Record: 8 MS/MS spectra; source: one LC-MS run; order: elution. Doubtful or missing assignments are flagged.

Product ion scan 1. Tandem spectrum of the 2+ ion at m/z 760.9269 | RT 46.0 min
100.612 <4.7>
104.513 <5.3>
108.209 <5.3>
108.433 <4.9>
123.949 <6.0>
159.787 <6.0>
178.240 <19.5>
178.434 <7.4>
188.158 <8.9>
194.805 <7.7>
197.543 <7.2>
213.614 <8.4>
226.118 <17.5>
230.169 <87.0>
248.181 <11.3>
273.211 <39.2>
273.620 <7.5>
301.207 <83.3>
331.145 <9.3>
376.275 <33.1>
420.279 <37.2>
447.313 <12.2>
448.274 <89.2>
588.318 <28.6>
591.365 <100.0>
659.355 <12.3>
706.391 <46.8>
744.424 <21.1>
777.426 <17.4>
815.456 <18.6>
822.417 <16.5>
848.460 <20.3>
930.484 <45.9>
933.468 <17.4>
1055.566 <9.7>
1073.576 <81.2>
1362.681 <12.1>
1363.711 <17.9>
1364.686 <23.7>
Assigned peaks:
  591.365 y4
  448.274 b2
  230.169 whole tag
  301.207 b1
  1073.576 y9
  706.391 y5
  930.484 b7
  273.211 a1
  420.279 a2
  376.275 y1
  744.424 b5
  848.460 y7
  815.456 b6
  226.118 int PQ
  777.426 y6
  447.313 y2
  1055.566 y9-H2O
Proposed peptide: [+229.1629]-AFPQAAN[+0.9840]GSAK[+229.1629] (0.99)

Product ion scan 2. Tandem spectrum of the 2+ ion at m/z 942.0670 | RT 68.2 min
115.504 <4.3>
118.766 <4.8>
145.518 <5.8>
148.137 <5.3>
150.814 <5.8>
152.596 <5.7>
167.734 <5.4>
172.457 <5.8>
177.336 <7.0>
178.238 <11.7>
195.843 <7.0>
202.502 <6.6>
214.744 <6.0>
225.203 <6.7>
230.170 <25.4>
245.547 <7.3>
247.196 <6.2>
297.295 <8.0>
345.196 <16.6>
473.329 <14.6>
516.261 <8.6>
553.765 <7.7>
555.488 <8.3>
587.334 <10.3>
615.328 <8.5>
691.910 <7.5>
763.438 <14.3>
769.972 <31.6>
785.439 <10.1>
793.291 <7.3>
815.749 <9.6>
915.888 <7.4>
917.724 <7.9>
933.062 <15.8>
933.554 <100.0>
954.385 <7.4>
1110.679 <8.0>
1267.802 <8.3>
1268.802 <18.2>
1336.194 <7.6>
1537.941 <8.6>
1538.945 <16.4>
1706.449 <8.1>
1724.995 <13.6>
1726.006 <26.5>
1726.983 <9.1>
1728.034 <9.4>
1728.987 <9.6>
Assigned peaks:
  230.170 whole tag
  1268.802 y9 13C
  345.196 b1
  1538.945 y12 13C
  933.062 parent-NH3++
  473.329 y2
  587.334 a4
  785.439 b6
  516.261 b3
  1537.941 y12
  615.328 b4
  1267.802 y9
Proposed peptide: [+229.1629]-DGNVGLIQLNRPK[+229.1629] with an M+1 precursor (0.65)

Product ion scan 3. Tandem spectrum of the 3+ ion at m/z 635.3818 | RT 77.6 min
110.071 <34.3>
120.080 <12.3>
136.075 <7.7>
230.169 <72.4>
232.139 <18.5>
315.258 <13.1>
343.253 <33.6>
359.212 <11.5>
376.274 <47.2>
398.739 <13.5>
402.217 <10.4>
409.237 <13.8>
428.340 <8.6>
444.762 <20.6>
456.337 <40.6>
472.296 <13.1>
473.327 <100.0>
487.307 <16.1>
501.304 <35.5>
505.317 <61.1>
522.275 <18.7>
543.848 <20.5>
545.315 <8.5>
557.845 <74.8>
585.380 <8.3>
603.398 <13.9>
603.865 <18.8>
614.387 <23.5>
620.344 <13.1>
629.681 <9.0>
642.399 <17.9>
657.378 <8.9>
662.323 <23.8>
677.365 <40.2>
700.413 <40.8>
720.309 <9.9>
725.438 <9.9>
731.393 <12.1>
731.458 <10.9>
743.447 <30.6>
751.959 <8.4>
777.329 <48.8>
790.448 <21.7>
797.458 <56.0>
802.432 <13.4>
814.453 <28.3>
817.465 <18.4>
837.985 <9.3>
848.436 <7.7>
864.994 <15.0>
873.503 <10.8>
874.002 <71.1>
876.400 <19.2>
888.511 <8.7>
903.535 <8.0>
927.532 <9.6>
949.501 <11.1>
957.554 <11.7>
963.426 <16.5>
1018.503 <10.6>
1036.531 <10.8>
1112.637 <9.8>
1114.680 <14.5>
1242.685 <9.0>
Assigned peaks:
  557.845 b6++
  230.169 whole tag
  505.317 y2
  376.274 y1
  700.413 b9++
  677.365 y4
  501.304 b5++
  743.447 y9-NH3++
  614.387 b7++
  790.448 y5
  444.762 b4++
  487.307 y2-H2O
  1114.680 b6
  620.344 y3
  402.217 b2
  888.511 b4
  751.959 y9++
  903.535 y6
Proposed peptide: [+229.1629]-GDK[+229.1629]ELLIGN[+0.9840]EK[+229.1629] (0.99)

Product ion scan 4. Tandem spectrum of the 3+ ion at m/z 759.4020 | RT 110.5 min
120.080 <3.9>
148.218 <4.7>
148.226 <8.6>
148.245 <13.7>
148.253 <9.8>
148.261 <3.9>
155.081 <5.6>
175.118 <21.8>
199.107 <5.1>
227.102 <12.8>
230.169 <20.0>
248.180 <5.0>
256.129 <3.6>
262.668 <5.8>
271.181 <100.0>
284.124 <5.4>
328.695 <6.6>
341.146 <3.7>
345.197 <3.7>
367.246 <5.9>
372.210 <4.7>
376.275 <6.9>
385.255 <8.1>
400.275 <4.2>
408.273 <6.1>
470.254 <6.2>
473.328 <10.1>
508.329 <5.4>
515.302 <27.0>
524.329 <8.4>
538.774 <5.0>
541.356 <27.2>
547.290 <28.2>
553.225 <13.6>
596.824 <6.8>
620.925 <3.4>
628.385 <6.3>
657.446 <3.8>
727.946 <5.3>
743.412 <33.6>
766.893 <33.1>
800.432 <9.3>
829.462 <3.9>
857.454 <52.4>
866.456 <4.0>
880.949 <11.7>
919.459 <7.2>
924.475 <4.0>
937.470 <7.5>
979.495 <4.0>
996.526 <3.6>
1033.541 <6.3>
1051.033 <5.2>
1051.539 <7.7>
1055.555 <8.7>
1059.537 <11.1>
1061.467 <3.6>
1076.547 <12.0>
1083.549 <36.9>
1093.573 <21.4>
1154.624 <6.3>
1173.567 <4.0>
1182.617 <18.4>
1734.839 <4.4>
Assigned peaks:
  271.181 y4++
  857.454 b7
  1083.549 b9
  743.412 b5
  766.893 y15++
  547.290 y10++
  541.356 y4
  515.302 b3
  175.118 y1
  1093.573 y10
  230.169 whole tag
  1182.617 b10
  553.225 int PGGPED
  227.102 int PE
  1076.547 y10-NH3
  880.949 y17++
  800.432 b6
  1055.555 a9
  524.329 y4-NH3
  1051.539 b19++ 13C
  596.824 y11++
  328.695 y5++
  628.385 b4
  1154.624 a10
  470.254 y8++
  367.246 int PLR
  262.668 y4-NH3++
  155.081 int GP
  284.124 int GPE
  1051.033 b19++
  199.107 int PE-CO
  538.774 y10-NH3++
  1734.839 b16
  400.275 b2
  979.495 y9-NH3
  829.462 a7
  341.146 int GGPE
  996.526 y9
Proposed peptide: [+229.1629]-GLDLN[+0.9840]GGPEVPGGPEDPLRR with an M+1 precursor (0.90)

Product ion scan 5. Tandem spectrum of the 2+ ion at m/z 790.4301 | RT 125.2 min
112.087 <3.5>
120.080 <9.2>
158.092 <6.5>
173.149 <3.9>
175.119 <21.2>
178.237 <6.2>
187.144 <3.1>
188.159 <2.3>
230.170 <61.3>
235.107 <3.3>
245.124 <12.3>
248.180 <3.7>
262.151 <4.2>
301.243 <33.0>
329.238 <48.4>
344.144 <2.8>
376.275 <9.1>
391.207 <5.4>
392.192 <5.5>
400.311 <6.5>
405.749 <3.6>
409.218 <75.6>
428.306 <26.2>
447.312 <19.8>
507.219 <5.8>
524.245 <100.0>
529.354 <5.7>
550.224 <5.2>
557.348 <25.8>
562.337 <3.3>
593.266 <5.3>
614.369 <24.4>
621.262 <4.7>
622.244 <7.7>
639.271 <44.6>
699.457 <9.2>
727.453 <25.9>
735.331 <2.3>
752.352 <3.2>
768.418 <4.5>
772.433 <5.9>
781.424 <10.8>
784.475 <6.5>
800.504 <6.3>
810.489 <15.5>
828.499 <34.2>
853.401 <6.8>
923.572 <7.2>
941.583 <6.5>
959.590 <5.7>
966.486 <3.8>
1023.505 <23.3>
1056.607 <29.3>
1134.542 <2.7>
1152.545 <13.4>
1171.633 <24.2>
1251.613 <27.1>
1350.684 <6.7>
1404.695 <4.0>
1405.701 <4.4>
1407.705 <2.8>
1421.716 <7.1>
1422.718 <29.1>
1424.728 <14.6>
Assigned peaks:
  524.245 y4
  409.218 y3
  230.170 whole tag
  329.238 b1
  639.271 y5
  828.499 b6
  301.243 a1
  1056.607 b8
  1251.613 y11
  428.306 b2
  727.453 b5
  557.348 b3
  614.369 b4
  1171.633 b9
  1023.505 y9
  175.119 y1
  810.489 b6-H2O
  1152.545 y10
  245.124 y2-NH3
  781.424 parent-H2O++
  120.080 Imm-F
  699.457 a5
  622.244 y5-NH3
  923.572 b7-H2O
  853.401 y7
  400.311 a2
  941.583 b7
  158.092 y1-NH3
  800.504 a6
  507.219 y4-NH3
  529.354 a3
  392.192 y3-NH3
  391.207 y3-H2O
  621.262 y5-H2O
  262.151 y2
  966.486 y8
  112.087 Imm-R-NH3
  235.107 int FS
  752.352 y6
  344.144 int IN[+0.9840]D
  1134.542 y10-H2O
  735.331 y6-NH3
Proposed peptide: [+229.1629]-VVEGLTIN[+0.9840]DFSR (0.99)

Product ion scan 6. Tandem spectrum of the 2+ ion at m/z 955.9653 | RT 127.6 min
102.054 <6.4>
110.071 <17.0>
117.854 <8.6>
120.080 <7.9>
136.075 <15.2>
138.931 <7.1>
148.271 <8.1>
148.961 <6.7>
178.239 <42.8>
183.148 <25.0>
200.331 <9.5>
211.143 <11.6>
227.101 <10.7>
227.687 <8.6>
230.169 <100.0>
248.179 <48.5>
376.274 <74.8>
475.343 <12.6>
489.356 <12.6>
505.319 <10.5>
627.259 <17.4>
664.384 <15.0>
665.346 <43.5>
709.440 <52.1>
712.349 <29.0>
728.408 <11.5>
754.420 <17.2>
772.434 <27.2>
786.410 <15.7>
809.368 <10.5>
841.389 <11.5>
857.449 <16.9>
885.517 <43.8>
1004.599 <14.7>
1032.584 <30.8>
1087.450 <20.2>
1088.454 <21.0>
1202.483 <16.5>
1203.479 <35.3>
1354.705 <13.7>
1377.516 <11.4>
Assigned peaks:
  230.169 whole tag
  376.274 y1
  709.440 y4
  712.349 b4
  1088.454 b7 13C
  1087.450 b7
  1202.483 b8
  136.075 Imm-Y
  489.356 y2
  841.389 b5
  120.080 Imm-F
  102.054 Imm-E
Proposed peptide: [+229.1629]-FGYDEMDN[+0.9840]GYLK[+229.1629] (0.90)

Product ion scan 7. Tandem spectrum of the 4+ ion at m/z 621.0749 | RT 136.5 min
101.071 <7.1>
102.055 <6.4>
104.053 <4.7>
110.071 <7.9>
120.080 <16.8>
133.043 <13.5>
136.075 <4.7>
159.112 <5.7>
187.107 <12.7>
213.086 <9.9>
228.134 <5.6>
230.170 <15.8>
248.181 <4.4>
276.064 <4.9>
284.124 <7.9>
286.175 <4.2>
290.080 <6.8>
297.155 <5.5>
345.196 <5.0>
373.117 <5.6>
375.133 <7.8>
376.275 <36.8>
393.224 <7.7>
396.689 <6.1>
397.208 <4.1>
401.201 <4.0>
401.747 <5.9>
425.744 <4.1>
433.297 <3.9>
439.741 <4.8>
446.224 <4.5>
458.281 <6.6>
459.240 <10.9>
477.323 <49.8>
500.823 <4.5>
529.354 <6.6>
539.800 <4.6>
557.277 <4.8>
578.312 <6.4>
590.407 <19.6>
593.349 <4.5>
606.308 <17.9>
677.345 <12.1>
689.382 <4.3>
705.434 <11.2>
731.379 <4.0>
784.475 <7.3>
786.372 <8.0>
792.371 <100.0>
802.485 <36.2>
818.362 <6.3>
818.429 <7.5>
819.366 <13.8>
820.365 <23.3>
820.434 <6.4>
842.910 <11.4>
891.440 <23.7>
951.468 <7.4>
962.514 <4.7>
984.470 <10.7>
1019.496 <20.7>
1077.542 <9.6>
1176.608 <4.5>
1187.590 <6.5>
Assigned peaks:
  792.371 b5
  477.323 y2
  376.275 y1
  802.485 y5
  891.440 b6
  1019.496 b7
  590.407 y3
  606.308 b3
  120.080 Imm-F
  230.170 whole tag
  133.043 Imm-C(cam)
  187.107 int VS
  677.345 b4
  705.434 y4
  459.240 b2
  213.086 int PD
  1077.542 y7
  375.133 int VDC[+57.0215]
  784.475 y5-H2O
  101.071 Imm-Q
  1187.590 b9-H2O
  578.312 a3
  401.747 y5++
  159.112 int VS-CO
  373.117 int DC[+57.0215]P
  228.134 int VQ
  345.196 b1
  276.064 int DC[+57.0215]
  962.514 y6
  1176.608 y8
  286.175 int VSV
  401.201 int SVVD
Proposed peptide: [+229.1629]-DNFADVQVSVVDC[+57.0215]PDLTK[+229.1629] with an M+1 precursor (0.99)

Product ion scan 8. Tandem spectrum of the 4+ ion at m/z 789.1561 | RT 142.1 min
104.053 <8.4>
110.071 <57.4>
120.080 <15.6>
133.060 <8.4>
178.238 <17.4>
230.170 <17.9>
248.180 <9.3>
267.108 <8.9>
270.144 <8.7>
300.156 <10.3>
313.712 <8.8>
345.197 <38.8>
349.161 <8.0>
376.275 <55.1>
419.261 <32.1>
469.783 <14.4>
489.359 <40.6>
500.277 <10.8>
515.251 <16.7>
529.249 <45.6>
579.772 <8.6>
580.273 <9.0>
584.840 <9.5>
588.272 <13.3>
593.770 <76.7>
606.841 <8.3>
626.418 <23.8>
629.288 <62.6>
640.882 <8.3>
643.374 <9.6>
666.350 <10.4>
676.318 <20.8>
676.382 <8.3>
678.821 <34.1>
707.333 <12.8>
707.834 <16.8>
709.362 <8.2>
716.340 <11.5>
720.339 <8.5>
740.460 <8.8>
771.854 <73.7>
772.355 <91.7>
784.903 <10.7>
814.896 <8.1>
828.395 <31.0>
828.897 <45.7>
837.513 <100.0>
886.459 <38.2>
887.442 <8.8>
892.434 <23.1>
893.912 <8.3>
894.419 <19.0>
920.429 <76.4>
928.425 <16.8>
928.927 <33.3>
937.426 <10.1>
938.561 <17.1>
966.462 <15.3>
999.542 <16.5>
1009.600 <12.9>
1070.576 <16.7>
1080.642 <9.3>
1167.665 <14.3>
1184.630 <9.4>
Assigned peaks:
  837.513 y5
  772.355 b13++ 13C
  593.770 b9++
  920.429 b7
  771.854 b13++
  629.288 b10++
  110.071 Imm-H
  376.275 y1
  828.897 b14++ 13C
  529.249 b8++
  489.359 y2
  345.197 b1
  678.821 b11++
  928.927 b16-H2O++ 13C
  419.261 y5++
  828.395 b14++
  626.418 y3
  892.434 a7
  230.170 whole tag
  938.561 y6
  707.834 b12++ 13C
  928.425 b16-H2O++
  120.080 Imm-F
  469.783 y6++
  1167.665 y9
  1009.600 y7
  707.333 b12++
  716.340 b5
  500.277 y12+++
  784.903 parent-NH3++++
  300.156 int EAV
  937.426 b16++
  1080.642 y8
  267.108 int HE
  740.460 y4
  313.712 y3++
  270.144 int ATP
  104.053 Imm-M
  893.912 b15++
  640.882 y10++
  349.161 int PNH
Proposed peptide: [+229.1629]-N[+0.9840]GANEGFHEAVGEIMSLSAATPNHLK[+229.1629] (0.98)

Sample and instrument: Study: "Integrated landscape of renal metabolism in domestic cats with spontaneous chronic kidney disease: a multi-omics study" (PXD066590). Sample organism: Felis catus. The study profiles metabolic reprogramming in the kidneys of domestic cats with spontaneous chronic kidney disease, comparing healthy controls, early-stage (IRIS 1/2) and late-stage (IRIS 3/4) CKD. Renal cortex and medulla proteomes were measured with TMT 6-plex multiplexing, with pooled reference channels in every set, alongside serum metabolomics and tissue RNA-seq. The digest was prepared with trypsin. Mass spectrometer: Orbitrap Fusion Lumos.